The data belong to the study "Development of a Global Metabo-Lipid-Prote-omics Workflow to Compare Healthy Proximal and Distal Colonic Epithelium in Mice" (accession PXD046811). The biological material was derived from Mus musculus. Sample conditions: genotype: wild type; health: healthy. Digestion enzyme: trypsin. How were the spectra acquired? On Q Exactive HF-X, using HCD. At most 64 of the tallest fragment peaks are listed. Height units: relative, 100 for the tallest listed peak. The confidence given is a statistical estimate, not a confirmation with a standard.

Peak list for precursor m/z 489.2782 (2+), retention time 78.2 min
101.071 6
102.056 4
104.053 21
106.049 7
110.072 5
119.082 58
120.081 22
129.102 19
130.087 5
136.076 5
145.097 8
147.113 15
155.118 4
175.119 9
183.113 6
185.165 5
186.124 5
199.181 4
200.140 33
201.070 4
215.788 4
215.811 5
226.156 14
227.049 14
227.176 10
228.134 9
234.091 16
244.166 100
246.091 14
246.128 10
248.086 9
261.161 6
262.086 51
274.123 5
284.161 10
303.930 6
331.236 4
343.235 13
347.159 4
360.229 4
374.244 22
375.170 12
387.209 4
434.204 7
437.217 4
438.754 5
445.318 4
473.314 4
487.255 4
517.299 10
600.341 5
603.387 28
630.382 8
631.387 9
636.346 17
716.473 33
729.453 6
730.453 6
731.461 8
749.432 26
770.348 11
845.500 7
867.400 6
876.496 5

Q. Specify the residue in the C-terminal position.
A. The residue is lysine (K).

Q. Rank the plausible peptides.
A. TC(cam)ILFVPK
P(correct): 0.99

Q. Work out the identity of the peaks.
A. 244.166 y2; 262.086 b2; 716.473 y6; 603.387 y5; 374.244 internal ILF; 120.081 imm. F; 129.102 y1-H2O; 234.091 a2; 147.113 y1; 226.156 y2-H2O; 343.235 y3; 375.170 b3; 876.496 y7; 130.087 y1-NH3; 438.754 y7 2+; 387.209 internal C(cam)IL; 360.229 internal LFV; 473.314 internal ILFV
Probably mixed in: KGVDSIPGFEFDR (3+, m/z 489.58): 175.119 y1; 186.124 b2; 437.217 y3; 487.255 b5; 770.348 y6; 867.400 y7